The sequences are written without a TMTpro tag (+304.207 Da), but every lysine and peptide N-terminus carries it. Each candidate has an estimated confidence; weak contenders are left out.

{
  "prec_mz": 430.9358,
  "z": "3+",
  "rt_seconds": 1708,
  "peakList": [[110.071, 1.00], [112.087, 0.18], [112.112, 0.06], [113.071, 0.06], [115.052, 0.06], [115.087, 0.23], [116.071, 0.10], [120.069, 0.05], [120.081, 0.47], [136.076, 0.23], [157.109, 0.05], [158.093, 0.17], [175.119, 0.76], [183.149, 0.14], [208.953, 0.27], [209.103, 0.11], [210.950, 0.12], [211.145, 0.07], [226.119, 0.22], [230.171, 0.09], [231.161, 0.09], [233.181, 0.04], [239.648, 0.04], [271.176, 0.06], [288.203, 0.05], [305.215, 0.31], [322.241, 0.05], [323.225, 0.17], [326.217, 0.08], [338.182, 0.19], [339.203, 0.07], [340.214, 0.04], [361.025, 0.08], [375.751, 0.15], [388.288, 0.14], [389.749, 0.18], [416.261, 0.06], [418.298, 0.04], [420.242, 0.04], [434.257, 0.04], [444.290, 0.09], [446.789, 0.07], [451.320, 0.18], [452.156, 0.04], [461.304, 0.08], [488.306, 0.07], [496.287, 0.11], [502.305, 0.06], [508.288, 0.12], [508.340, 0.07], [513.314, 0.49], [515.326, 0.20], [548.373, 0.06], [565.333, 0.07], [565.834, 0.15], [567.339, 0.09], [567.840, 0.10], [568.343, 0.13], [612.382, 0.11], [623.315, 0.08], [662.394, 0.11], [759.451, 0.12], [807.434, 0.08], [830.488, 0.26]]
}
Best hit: RAFVPQLR - 99%
Modified residues: only the fixed ones; Chemical formula: C53[13C]7H100N16[15N]2O13; Theoretical neutral mass: 1289.7893 Da; Share of listed intensity explained: 42%; Backbone bonds with an ion: 7 of 7; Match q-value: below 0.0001; Protein: SWI/SNF-related matrix-associated actin-dependent regulator of chromatin subfamily A member 4 (SMARCA4, P51532); Location: 842-849; Organism: Homo sapiens; Order taken from the database: none
Fragment assignments: y1 175.119, y4 513.314, imm(F) 120.081, whole tag 305.215, y7 830.488, b2-NH3 515.326, imm(R-NH3) 112.087, b4++ 389.749, y1-NH3 158.093, y6 759.451, y5 612.382, b3-NH3 662.394, y4-NH3 496.287, b1++ 231.161, internal PQL 339.203, b6++ 502.305, y3 416.261, y2-NH3 271.176, y1-H2O 157.109, y2 288.203, b3++ 340.214

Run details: The sample was prepared from Homo sapiens. Experimental condition: strain: LNCaP; material: nuclear lysate. The enzyme used for digestion was trypsin. Recorded with HCD fragmentation (instrument: Orbitrap Exploris 480).